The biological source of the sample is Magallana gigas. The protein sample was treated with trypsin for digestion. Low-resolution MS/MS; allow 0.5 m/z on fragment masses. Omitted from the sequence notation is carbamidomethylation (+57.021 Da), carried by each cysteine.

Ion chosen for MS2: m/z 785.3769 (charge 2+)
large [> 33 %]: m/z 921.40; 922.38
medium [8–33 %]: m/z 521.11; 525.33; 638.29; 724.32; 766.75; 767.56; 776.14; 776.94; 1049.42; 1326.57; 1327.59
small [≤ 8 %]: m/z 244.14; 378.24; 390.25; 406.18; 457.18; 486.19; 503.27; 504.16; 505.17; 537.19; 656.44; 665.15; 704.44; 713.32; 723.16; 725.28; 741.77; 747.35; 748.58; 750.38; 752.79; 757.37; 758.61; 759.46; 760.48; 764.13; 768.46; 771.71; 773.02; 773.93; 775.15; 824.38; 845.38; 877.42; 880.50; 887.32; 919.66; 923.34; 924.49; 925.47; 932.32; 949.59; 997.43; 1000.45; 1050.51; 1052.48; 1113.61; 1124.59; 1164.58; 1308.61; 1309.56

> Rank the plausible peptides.
SGNFDKPWTFSQR
Assignment confidence: 0.99

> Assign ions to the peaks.
390.25 -> y3 +SQR | 537.19 -> y4 +F | 638.29 -> y5 +T | 824.38 -> y6 +W | 921.40 -> y7 +P | 1049.42 -> y8 +K | 525.33 -> y8(2+) | 1164.58 -> y9 +D | 713.32 -> y11(2+) +NF | 741.77 -> y12(2+) +G | 406.18 -> b4 | 521.11 -> b5 +D | 932.32 -> b8 +KPW | 503.27 -> b5-H2O | 504.16 -> b5-NH3 | 776.14 -> precursor-H2O(2+) | 922.38 -> y7 M+1 | 1050.51 -> y8 M+1

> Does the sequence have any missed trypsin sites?
The peptide contains none.

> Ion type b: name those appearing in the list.
b4, b5 and b8.